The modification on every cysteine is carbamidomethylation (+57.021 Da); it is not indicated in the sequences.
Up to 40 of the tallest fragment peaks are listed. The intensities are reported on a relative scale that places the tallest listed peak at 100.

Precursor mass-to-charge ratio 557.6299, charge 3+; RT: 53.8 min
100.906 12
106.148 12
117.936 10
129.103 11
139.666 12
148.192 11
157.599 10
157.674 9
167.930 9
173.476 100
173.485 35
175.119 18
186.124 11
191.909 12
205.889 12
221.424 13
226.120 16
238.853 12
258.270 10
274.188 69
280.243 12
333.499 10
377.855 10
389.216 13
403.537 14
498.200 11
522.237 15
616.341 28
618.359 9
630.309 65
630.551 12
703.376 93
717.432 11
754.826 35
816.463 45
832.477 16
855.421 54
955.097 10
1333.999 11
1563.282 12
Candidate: GKLESDPQISQVDVR
Match probability: 99%
Modified residues: none | Elemental formula: C70H119N21O26 | Calculated monoisotopic mass: 1669.8635 Da | Precursor mass error: +2.6 ppm | Intensity explained: 46% | Bond coverage: 8 of 14 | Measured neutral mass: 1669.868 Da | Stretches of unproven order: G1-K2, L3-D6, P7-Q8, Q11-V12
Labelled peaks: y1 at 175.119; b2 at 186.124; PQ internal at 226.120; y2 at 274.188; y3 at 389.216; y5 at 616.341; b6 at 630.309; y6 at 703.376; y7 at 816.463; b8 at 855.421

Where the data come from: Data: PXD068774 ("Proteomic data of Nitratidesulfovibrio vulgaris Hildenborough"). The sample was taken from Nitratidesulfovibrio vulgaris str. Hildenborough. Proteolysis: trypsin. Data were collected with HCD fragmentation on Orbitrap Fusion.